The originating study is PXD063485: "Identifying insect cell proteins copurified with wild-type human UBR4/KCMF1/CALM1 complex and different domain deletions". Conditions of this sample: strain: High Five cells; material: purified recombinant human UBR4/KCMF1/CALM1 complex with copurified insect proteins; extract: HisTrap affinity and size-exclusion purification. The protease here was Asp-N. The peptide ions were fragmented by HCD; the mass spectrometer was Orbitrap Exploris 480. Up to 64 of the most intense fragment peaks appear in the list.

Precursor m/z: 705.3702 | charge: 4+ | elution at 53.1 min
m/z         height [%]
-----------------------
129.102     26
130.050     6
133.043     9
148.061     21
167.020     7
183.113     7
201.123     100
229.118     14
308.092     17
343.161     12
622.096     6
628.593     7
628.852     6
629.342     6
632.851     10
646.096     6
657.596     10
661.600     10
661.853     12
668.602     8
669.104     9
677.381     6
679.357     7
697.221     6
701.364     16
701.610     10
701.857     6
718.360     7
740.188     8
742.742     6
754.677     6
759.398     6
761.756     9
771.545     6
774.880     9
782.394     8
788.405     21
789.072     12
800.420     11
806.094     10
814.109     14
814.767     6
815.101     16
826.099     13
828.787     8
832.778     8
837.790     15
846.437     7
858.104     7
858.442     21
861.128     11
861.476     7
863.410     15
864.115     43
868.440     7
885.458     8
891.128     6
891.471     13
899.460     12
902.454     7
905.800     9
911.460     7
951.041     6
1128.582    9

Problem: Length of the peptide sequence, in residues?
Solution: Residues: 24.

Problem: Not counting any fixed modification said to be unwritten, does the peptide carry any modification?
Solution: Yes, report carbamidomethylation on C23.

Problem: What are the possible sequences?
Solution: DLNLSRAEVEKQKANMKLRSQAC[Carbamidomethyl]E
Confidence in the match: high, 90%

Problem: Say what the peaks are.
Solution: y_1 at 148.06 | y_2 at 308.09 | y_7 at 863.41 | y_12++ at 718.36 | y_13++ at 782.39 | y_14++ at 846.44 | y_19+++ at 759.40 | y_20+++ at 788.41 | y_21+++ at 826.10 | y_22+++ at 864.12 | b_2 at 229.12 | b_3 at 343.16 | b_8 at 899.46 | b_21+++ at 814.11 | b_22+++ at 837.79 | b_23+++ at 891.13 | y_1-H2O at 130.05 | y_15-NH3++ at 902.45 | a_2 at 201.12 | Imm-C(cam) at 133.04

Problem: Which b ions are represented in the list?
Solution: b2, b3, b8, b21, b22 and b23.

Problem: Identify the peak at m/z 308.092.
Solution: The signal at m/z 308.092 corresponds to y_2, namely the last 2 residues (CE), charge 1+.